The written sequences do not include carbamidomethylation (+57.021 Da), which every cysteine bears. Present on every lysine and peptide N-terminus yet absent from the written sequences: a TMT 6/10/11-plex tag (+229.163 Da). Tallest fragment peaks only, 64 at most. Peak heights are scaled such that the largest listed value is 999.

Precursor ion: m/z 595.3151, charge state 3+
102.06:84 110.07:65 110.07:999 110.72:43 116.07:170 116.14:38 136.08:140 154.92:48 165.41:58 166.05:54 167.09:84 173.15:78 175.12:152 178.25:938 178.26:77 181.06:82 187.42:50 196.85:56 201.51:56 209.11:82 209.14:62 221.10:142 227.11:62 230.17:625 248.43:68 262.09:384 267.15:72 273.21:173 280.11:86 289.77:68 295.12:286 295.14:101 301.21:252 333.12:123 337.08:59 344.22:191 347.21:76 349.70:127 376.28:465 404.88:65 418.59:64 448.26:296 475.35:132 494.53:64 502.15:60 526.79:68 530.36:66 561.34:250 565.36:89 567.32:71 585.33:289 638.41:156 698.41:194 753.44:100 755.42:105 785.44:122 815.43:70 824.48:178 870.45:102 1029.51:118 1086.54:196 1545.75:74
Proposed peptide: NPSGLSEDGHLTTAR
Probability: 99%
Runners-up: none
Mods: only the fixed ones
Theoretical neutral mass: 1782.9063 Da
Precursor mass error: +9.6 ppm
Matched intensity: 41%
Bonds covered: 11 of 14
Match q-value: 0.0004
Source protein: Serine-type D-Ala-D-Ala carboxypeptidase (Dhaf_1647, B8FPG8)
Organism: Desulfitobacterium hafniense
Neutral mass: 1782.923 Da
Stretches of unproven order: P2-G4, T13-A14
Identified fragments: 102.06: imm. E, 110.07: imm. H, 175.12: y1, 230.17: whole tag, 344.22: b1, 347.21: y3, 349.70: y6++, 448.26: y4, 561.34: y5, 567.32: b4-H2O, 585.33: b4, 698.41: b5, 755.42: y7, 785.44: b6, 870.45: y8, 1029.51: b8, 1086.54: b9

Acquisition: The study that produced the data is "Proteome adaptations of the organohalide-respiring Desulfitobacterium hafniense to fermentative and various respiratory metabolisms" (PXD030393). Sample organism: Desulfitobacterium hafniense DCB-2. Sample details: strain: DCB-2; material: cells; extract: OFF-Gel peptide fraction; fraction: 04. Proteins were digested with trypsin. Acquisition details: instrument Orbitrap Fusion Lumos, fragmentation HCD.